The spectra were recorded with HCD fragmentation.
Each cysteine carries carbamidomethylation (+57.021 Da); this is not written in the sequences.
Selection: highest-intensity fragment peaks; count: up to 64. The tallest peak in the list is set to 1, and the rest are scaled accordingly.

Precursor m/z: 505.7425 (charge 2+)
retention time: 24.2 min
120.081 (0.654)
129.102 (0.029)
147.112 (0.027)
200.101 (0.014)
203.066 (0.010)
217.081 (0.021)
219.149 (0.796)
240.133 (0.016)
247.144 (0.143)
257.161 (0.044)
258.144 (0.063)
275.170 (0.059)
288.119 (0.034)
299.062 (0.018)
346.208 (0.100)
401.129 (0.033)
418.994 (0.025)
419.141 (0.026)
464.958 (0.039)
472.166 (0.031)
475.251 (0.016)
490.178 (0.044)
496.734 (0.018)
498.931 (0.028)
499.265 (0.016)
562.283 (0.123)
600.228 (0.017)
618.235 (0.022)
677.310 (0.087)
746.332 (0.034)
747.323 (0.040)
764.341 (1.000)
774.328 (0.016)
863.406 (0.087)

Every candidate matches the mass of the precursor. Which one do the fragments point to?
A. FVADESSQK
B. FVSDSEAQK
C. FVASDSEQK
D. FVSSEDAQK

B
Counting the matched b and y ions gives 5 for A, 9 for B, 5 for C and 7 for D.

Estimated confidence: 99%
Peak annotations: 120.081 [imm. F]; 129.102 [y1-H2O+]; 147.112 [y1+]; 200.101 [int AQ]; 203.066 [int SD]; 217.081 [int SE]; 219.149 [a2+]; 247.144 [b2+]; 257.161 [y2-H2O+]; 258.144 [y2-NH3+]; 275.170 [y2+]; 288.119 [int SEA]; 346.208 [y3+]; 419.141 [int SDSE]; 475.251 [y4+]; 496.734 [precursor-H2O++]; 562.283 [y5+]; 677.310 [y6+]; 746.332 [y7-H2O+]; 764.341 [y7+]; 863.406 [y8+]